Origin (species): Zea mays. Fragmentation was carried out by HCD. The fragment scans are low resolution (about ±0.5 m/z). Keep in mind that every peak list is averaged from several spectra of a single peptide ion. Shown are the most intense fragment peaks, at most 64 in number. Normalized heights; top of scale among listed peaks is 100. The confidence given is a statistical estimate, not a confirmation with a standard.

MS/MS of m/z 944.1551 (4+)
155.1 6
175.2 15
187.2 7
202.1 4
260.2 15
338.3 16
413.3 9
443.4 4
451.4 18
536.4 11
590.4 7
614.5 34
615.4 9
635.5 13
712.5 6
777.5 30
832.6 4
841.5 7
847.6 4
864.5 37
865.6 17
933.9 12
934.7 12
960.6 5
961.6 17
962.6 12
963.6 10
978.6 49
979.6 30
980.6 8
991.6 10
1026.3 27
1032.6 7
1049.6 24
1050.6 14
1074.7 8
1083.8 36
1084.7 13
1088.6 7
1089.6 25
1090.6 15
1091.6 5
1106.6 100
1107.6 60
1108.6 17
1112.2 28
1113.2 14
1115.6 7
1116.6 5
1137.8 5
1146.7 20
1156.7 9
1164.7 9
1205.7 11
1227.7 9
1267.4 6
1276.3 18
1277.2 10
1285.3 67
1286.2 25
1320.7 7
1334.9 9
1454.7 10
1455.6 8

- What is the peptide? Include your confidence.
  #1 GPSTWDDFC(cam)HNHPEWIADGSSGDVGANSYYLYR 99%

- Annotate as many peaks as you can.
  * 155.1 = b(2)
* 175.2 = y(1)
* 338.3 = y(2)
* 451.4 = y(3)
* 614.5 = y(4)
* 615.4 = y(4) iso1
* 777.5 = y(5)
* 847.6 = y(6)-NH3
* 864.5 = y(6)
* 865.6 = y(6) iso1
* 933.9 = b(15)(2+)
* 960.6 = y(7)-H2O
* 961.6 = y(7)-NH3
* 962.6 = y(7)-NH3 iso1
* 978.6 = y(7)
* 979.6 = y(7) iso1
* 1026.3 = b(17)(2+)
* 1032.6 = y(8)-NH3
* 1049.6 = y(8)
* 1050.6 = y(8) iso1
* 1074.7 = b(18)-H2O(2+)
* 1083.8 = b(18)(2+)
* 1088.6 = y(9)-H2O
* 1089.6 = y(9)-NH3
* 1090.6 = y(9)-NH3 iso1
* 1106.6 = y(9)
* 1107.6 = y(9) iso1
* 1112.2 = y(20)(2+) or b(19)(2+)
* 1146.7 = b(20)-H2O(2+)
* 1205.7 = y(10)
* 1227.7 = b(22)(2+)
* 1276.3 = b(23)-H2O(2+)
* 1285.3 = b(23)(2+)
* 1320.7 = y(11)
* 1334.9 = b(24)(2+)
* 1454.7 = b(12)

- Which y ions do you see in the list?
  y1, y2, y3, y4, y5, y6, y7, y8, y9, y10 and y11.

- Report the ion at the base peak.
  Ion: y(9). m/z: 1106.6. Corresponds to the last 9 residues (GANSYYLYR), charge 1+.

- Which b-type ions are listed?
  b2, b12, b15, b17, b18, b22, b23 and b24.

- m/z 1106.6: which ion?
  m/z 1106.6 is identified as y(9), representing the last 9 residues (GANSYYLYR), charge 1+.